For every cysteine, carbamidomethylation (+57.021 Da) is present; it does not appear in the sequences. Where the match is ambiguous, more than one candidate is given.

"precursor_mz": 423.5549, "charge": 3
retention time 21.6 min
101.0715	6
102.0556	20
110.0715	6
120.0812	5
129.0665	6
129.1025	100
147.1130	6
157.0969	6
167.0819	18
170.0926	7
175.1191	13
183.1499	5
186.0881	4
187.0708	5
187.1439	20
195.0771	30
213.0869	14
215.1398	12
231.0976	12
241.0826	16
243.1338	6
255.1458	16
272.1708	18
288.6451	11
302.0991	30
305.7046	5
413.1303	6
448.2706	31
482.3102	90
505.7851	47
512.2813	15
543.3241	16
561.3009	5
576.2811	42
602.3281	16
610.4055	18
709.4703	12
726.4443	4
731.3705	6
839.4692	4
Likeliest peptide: EEN(+0.98)GEVKPLPR, 0.99
Mass error: +1.6 ppm; Bond coverage: 7 of 10; Protein match: Lysine-specific demethylase RSBN1L (RSBN1L, Q6PCB5); Taxon: Homo sapiens; Order not fixed by the main ion series: G4-E5, P8-L9
Fragment annotation:
ion	m/z
y1+	175.1191
y2+	272.1708
y4+	482.3102
y5+	610.4055
y5++	305.7046
y6+	709.4703
y8++	448.2706
y9++	505.7851
y2-NH3+	255.1458
y10-H2O++	561.3009
b2-H2O+	241.0826
b4-H2O+	413.1303
a1+	102.0556
a2+	231.0976
internal GE	187.0708
internal EN(+0.98)G	302.0991

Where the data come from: Organism(s): Homo sapiens. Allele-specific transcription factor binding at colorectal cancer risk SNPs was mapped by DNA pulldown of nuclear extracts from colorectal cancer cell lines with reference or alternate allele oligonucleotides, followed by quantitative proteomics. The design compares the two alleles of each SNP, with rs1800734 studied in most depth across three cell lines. The protease used was trypsin. The fragmentation method was HCD.